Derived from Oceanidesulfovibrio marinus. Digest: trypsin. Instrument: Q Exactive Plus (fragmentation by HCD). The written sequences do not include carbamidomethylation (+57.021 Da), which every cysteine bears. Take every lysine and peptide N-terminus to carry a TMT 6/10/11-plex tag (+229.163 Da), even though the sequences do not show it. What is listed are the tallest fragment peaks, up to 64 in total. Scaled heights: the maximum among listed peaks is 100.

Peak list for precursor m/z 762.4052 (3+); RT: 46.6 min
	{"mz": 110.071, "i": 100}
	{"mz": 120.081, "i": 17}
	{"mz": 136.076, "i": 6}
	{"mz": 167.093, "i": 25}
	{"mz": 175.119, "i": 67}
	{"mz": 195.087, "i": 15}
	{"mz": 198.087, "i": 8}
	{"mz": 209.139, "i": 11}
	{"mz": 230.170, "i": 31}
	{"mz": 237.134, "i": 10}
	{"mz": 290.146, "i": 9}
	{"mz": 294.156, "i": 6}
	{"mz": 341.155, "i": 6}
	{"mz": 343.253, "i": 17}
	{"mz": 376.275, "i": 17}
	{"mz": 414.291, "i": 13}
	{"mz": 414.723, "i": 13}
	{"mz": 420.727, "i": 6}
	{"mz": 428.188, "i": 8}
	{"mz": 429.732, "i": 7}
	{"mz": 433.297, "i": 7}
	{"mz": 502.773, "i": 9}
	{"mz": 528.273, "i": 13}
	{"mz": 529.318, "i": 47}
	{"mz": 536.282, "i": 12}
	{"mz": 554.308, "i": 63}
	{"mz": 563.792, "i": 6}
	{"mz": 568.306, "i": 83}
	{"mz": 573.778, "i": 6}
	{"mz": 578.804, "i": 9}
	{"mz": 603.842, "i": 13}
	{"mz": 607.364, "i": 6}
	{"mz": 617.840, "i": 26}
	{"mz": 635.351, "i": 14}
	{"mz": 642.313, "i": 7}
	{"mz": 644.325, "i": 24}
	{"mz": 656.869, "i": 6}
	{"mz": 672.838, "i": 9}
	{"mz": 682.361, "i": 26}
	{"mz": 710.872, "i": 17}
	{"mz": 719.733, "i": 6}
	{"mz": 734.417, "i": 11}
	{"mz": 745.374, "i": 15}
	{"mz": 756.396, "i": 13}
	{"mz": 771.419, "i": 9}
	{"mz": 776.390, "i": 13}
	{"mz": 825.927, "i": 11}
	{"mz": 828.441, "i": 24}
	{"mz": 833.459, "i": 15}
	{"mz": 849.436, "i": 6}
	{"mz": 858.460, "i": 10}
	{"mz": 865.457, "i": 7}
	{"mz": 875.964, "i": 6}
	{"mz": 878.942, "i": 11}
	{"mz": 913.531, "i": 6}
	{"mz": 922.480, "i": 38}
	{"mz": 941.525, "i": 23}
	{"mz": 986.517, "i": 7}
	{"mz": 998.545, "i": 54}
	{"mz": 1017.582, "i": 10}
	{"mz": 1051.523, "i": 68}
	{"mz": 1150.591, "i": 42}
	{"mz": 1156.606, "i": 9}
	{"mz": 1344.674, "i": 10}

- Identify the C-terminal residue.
  It is arginine (R).

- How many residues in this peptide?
  Peptide length = 20 residues.

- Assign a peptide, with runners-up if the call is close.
  1. LAN[Deamidated]GGQGLGHVEGMVVFVDR, high, 99%

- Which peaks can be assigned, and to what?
  imm(H) 110.071
imm(F) 120.081
internal GH-CO 167.093
y1 175.119
internal GH 195.087
internal HV-CO 209.139
tag ion 230.170
internal HV 237.134
y2 290.146
internal GHV 294.156
b1 343.253
b2 414.291
b3 529.318
y4 536.282
b10++ 568.306
b11++ 617.840
y5 635.351
y11++ 644.325
y12++ 672.838
b12++ 682.361
b13++ 710.872
y6 734.417
prec-H2O+++ 756.396
b6 771.419
b14++ 776.390
b15++ 825.927
b7 828.441
y7 865.457
y17++ 878.942
a8 913.531
y8 922.480
b8 941.525
b9 998.545
y9 1051.523
y10 1150.591
y12 1344.674

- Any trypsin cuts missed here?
  No missed cleavages.

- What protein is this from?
  23S rRNA (Uracil(1939)-C(5))-methyltransferase RlmD (rlmD, A0ABX6NH68), residues 25 to 44; the same sequence is also encoded elsewhere (other genes: 1).

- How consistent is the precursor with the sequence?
  The calculated m/z is 762.4018, so the error is +4.4 ppm.

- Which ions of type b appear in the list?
  b1, b2, b3, b6, b7, b8, b9, b10, b11, b12, b13, b14 and b15.